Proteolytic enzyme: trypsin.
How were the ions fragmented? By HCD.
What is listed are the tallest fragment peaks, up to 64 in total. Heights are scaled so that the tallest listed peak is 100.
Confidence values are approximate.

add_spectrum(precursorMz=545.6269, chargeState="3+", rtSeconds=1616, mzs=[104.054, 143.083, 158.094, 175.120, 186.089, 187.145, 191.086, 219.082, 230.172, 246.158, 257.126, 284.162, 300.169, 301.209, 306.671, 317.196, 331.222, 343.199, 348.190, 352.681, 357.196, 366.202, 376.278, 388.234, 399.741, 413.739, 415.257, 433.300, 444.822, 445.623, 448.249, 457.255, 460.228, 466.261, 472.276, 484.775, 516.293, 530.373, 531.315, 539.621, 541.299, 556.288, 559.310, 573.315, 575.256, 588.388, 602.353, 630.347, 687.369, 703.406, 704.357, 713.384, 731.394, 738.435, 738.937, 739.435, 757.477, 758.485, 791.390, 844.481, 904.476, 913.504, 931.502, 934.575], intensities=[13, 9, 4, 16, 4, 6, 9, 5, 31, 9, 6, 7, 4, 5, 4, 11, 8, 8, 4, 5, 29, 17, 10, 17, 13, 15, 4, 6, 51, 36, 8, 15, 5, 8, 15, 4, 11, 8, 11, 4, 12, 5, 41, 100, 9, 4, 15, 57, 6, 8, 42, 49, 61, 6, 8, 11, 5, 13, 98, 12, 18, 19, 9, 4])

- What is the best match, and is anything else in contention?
  (tmt)-AGGGSATLSMGQAAAR [secure]

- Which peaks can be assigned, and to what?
  y6	573.315
y8	791.390
b7	731.394
b6	630.347
b7-H2O	713.384
y7	704.357
b5	559.310
tag ion	230.172
b9-H2O	913.504
y9	904.476
y4	388.234
y1	175.120
b4	472.276
a6	602.353
Imm-M	104.054
b8	844.481
b5-H2O	541.299
y5	516.293
y3	317.196
a5	531.315
int AA	143.083
y2	246.158
int SM-CO	191.086
int GQA	257.126
int SM	219.082
y6-NH3	556.288
y7^2	352.681
b1	301.209
y1-NH3	158.094
int GQ	186.089
b3	415.257
prec-H2O^3	539.621
y3-NH3	300.169

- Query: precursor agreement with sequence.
  Using the theoretical m/z of 545.6209, one obtains an error of +11.0 ppm.